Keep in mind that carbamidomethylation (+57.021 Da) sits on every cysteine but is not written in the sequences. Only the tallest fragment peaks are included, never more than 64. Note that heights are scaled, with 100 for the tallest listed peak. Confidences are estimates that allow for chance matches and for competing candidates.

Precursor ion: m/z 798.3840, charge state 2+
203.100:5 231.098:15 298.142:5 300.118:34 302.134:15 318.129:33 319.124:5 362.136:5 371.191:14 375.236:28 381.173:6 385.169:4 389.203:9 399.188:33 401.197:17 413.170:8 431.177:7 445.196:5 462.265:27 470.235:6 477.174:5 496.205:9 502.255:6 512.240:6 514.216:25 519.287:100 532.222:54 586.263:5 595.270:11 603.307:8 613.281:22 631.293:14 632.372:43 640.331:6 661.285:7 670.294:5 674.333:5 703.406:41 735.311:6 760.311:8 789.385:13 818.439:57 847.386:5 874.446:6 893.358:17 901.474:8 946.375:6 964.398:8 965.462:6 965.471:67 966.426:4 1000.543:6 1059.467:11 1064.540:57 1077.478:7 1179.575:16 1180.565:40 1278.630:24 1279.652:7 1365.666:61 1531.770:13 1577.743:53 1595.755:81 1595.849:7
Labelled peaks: y5+ (519.29), p+ (1595.76), y9+ (965.47), y13+ (1365.67), y8+ (818.44), y10+ (1064.54), b5+ (532.22), y6+ (632.37), y7+ (703.41), b3-H2O+ (300.12), b3+ (318.13), b4-H2O+ (399.19), y3+ (375.24), y4+ (462.27), b5-H2O+ (514.22), y12+ (1278.63), b6-H2O+ (613.28), b8+ (893.36), y11+ (1179.58), b2+ (231.10), SVD internal (302.13), b6+ (631.29), p-H2O++ (789.39), b10-H2O+ (1059.47), b7-H2O+ (760.31), b9+ (964.40), y9-CH4SO+ (901.47), b10+ (1077.48), ESVD internal (431.18), y5-NH3+ (502.26), b9-H2O+ (946.38), y10-CH4SO+ (1000.54), a2+ (203.10), y13-H2O++ (674.33), DVM[Oxidation] internal (362.14)
First choice: TESVDVM[Oxidation]DALGSSIR, 99%
PTMs: oxidation on M7
Elemental formula: C64H110N18O27S
Calculated mass: 1594.7509 Da
Share of listed intensity explained: 77%
Cleavages seen: 11 of 14
Observed mass: 1594.753 Da

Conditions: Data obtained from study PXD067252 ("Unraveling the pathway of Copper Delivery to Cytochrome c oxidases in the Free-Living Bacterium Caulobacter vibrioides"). Organism of origin: Caulobacter vibrioides NA1000. Sample details: strain: NA1000; material: whole cells. For digestion, trypsin was used. The peptides were measured on timsTOF Pro.